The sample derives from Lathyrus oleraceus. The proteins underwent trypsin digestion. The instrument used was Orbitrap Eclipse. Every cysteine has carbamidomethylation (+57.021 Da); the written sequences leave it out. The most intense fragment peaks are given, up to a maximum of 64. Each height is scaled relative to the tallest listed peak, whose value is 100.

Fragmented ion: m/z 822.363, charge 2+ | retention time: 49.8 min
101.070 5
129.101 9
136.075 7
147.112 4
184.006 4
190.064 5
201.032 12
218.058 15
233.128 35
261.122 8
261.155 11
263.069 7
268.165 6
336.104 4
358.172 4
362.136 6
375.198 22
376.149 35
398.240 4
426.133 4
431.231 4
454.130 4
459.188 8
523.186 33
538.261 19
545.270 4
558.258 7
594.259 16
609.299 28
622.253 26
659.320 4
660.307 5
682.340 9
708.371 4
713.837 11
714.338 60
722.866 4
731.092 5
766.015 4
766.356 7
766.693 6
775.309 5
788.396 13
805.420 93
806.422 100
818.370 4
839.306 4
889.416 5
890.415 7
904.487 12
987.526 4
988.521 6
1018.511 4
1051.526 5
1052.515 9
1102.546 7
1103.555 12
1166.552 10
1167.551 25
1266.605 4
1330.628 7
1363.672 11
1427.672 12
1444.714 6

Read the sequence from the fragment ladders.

Precursor (2+) at m/z 822.363: neutral mass 1642.711 Da.

y series, C-terminal residue first, counted from water plus a proton (19.018):
y1 147.112: +128.094 = K
y2 261.155: +114.043 = N
y3 375.198: +114.043 = N
y4 538.261: +163.063 = Y
y5 609.299: +71.038 = A
y6 708.371: +99.072 = V
y7 805.420: +97.049 = P
y8 904.487: +99.067 = V
y9 1051.526: +147.039 = M(+15.99)
y10 1166.552: +115.026 = D
From the end of the y ladder to the whole peptide (MH+): 477.17 = an unresolved gap

The b-ion series, read from the N-terminus, with a start of 1.007 (one proton):
b2 218.058: +217.051 = a gap that may be C(+57.02) + G (this step gives no order)
b? 839.306: +621.248 = an unresolved gap

From b 218.058, y 1166.552 and the neutral mass: 260.12 = a gap that may be L/I + M(+15.99), or P + Y (this step gives no order)

From these steps alone: <gap 217.051><gap 260.12>DM[Oxidation]VPVAYNNK.

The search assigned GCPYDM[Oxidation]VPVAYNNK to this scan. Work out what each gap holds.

The gap of 217.051 is GC[Carbamidomethyl], calculated 217.052.
The gap of 260.12 is PY, calculated 260.116.
Peptide mass: 1642.712 Da (calculated).

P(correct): 99%
Fragment annotation:
  129.101 y1-H2O+
  136.075 imm Y
  147.112 y1+
  190.064 a2+
  218.058 b2+
  261.155 y2+
  268.165 int PVA
  358.172 y3-NH3+
  362.136 int DM[Oxidation]V
  375.198 y3+
  376.149 int PYD
  426.133 int YDM[Oxidation]
  431.231 int PVAY
  459.188 int DM[Oxidation]VP
  523.186 int PYDM[Oxidation]
  538.261 y4+
  545.270 int PVAYN
  609.299 y5+
  622.253 int PYDM[Oxidation]V
  708.371 y6+
  713.837 y12++
  775.309 b7-CH4SO+
  788.396 y7-NH3+
  805.420 y7+
  839.306 b7+
  904.487 y8+
  987.526 y9-CH4SO+
  1051.526 y9+
  1102.546 y10-CH4SO+
  1166.552 y10+